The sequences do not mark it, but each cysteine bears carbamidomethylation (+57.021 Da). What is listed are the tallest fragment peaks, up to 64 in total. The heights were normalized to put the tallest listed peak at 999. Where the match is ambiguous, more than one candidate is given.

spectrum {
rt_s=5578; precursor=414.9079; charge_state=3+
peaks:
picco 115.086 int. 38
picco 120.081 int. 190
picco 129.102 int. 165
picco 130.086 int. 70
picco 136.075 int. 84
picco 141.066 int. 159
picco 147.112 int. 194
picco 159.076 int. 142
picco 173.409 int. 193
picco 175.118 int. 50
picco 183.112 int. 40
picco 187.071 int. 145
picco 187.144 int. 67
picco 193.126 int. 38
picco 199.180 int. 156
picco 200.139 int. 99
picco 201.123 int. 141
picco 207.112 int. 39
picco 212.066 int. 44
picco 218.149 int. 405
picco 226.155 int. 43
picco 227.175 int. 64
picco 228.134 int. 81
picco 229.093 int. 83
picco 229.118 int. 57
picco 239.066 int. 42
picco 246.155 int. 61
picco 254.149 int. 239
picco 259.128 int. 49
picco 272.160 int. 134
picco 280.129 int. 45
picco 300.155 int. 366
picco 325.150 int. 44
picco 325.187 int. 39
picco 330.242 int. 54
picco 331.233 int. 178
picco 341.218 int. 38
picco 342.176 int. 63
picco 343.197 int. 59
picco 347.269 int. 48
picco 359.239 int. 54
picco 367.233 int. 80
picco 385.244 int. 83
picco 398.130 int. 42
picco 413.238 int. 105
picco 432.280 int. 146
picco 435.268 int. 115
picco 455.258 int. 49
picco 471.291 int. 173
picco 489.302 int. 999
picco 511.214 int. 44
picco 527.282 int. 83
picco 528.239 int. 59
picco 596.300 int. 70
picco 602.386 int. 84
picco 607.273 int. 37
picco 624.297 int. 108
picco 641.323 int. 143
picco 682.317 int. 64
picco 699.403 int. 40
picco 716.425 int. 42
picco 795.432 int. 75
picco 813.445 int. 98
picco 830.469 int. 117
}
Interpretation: ADLINNLGTIAK
Confidence in the match: 99%
Formula: C54H95N15O18
Calculated monoisotopic mass: 1241.6980 Da
Precursor mass error: +3.1 ppm
Share of listed intensity explained: 69%
Bonds covered: 10 of 11
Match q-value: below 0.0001
Stretches of unproven order: A1-D2
Fragment ions:
129.10,y1-H2O
130.09,y1-NH3
147.11,y1
159.08,a2
187.07,b2
199.18,internal LI-CO
200.14,y2-H2O
201.12,y2-NH3
218.15,y2
227.18,internal LI
228.13,internal IN
229.09,internal NN
229.12,internal DL
272.16,a3
300.16,b3
331.23,y3
341.22,internal LIN
342.18,internal INN
343.20,internal GTIA
385.24,a4
413.24,b4
432.28,y4
455.26,internal LINN
471.29,y5-H2O
489.30,y5
527.28,b5
602.39,y6
624.30,b6-NH3
641.32,b6
699.40,y7-NH3
716.43,y7
813.45,y8-NH3
830.47,y8

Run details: Taxon: Homo sapiens. Proteolysis was carried out with trypsin. MS2 spectra: HCD, acquired on Orbitrap Fusion.